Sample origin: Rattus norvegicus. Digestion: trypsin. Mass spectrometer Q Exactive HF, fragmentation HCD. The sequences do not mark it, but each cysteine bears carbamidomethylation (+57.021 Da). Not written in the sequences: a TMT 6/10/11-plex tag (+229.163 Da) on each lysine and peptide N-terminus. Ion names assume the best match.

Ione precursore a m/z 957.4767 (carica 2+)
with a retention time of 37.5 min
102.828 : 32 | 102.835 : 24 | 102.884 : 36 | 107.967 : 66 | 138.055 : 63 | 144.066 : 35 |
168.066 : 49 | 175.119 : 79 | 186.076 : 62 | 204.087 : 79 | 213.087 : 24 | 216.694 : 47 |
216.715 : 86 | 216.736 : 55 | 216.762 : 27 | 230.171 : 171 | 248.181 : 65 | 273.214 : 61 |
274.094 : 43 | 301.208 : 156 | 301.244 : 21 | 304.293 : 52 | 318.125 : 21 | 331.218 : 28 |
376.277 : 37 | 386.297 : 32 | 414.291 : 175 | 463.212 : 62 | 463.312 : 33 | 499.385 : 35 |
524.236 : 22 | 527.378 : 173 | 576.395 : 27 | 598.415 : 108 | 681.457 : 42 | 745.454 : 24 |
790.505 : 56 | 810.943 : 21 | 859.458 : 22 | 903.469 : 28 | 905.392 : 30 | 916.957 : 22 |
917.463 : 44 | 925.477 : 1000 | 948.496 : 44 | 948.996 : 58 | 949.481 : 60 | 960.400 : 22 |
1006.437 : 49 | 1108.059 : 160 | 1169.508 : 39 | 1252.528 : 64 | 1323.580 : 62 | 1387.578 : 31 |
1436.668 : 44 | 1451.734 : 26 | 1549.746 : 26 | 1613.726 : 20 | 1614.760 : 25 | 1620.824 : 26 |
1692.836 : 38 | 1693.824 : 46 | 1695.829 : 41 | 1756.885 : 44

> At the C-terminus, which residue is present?
Arginine (R)

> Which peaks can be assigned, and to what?
- y1, 175.12
- y3, 463.21
- y7, 905.39
- y8, 1006.44
- y9, 1169.51
- y11, 1387.58
- y13, 1613.73
- b1, 301.21
- b2, 414.29
- b3, 527.38
- b4, 598.42
- b5, 745.45
- b11, 1451.73
- y2-NH3, 318.13
- y11-CH4SO, 1323.58
- y12-CH4SO, 1436.67
- y13-CH4SO, 1549.75
- b5-CH4SO, 681.46
- a1, 273.21
- a2, 386.30
- a3, 499.39
- p-CH4SO++, 925.48
- cleaved tag, 230.17

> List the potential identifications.
1) ALLAM[+15.9949]YTNQAEQCR (0.99)

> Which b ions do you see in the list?
b1, b2, b3, b4, b5 and b11.